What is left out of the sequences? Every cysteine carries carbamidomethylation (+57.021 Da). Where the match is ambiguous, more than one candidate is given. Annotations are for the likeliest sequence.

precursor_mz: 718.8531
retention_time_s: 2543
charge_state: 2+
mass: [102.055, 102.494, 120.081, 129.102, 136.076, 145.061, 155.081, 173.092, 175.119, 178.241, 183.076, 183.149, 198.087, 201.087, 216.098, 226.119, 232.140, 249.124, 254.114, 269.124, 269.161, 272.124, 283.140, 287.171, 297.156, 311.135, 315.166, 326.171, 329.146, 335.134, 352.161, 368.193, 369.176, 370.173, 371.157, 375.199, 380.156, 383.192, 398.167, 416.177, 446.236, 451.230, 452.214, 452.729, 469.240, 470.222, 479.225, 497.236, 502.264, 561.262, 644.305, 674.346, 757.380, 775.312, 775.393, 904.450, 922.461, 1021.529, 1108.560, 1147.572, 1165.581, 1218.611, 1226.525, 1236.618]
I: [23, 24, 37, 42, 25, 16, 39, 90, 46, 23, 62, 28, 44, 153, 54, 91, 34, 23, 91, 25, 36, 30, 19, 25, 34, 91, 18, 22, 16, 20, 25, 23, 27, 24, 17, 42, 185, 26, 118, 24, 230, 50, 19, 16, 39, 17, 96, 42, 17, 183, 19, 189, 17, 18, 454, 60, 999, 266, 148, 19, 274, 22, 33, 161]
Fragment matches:
m/z 175.119: y1 +R
m/z 1021.529: y8
m/z 1108.560: y9 +S
m/z 1236.618: y10 +Q
m/z 201.087: b2 +EA
m/z 329.146: b3 +Q
m/z 416.177: b4 +S
m/z 502.264: y8-H2O 2+
m/z 1218.611: y10-H2O
m/z 183.076: b2-H2O
m/z 311.135: b3-H2O
m/z 398.167: b4-H2O
m/z 102.055: a1
m/z 173.092: a2
m/z 120.081: imm. F
Candidate: EAQSDLTLFEQR, probability 90%
Modifications: none | Chemical formula: C61H97N17O23 | Bonds covered: 4 of 11 | Protein match: DNA methylase (PI172_2463, A0AAD1F8N2) | Protein positions: 280-291 | Measured neutral mass: 1435.692 Da | Order taken from the database: E1-A2, D5-Q11

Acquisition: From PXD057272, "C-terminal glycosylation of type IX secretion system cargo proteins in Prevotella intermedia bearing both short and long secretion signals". Sample source (organism): Prevotella intermedia ATCC 25611 = DSM 20706. Sample conditions: strain: ATCC 25611; medium: brain-heart infusion and tryptic soy broth with hemin, vitamin K and cysteine; time: 24 h growth. The proteins had been digested by trypsin. MS2 spectra: HCD, acquired on Orbitrap Fusion Lumos.